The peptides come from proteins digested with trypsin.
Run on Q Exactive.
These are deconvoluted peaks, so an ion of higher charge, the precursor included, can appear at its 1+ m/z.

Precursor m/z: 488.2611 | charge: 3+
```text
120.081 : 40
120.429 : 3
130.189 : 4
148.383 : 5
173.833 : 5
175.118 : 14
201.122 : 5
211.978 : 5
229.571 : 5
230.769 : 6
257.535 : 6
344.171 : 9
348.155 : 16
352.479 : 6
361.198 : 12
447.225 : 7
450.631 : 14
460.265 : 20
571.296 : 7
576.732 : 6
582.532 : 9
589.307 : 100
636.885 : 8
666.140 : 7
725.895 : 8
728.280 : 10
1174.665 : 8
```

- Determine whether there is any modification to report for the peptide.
  None.

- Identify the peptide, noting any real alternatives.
  AFEVLNSLEVWR
Match confidence: 0.99

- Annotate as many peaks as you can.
  589.31 y(4), 120.08 immonium F, 460.27 y(3), 348.16 b(3), 175.12 y(1), 361.20 y(2), 344.17 y(2)-NH3, 571.30 y(4)-H2O, 447.23 b(4), 201.12 int SL

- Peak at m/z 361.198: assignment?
  You are looking at y(2) at m/z 361.198, which corresponds to the last 2 residues (WR), charge 1+.

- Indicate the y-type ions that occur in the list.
  y1, y2, y3 and y4.

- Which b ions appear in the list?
  b3 and b4.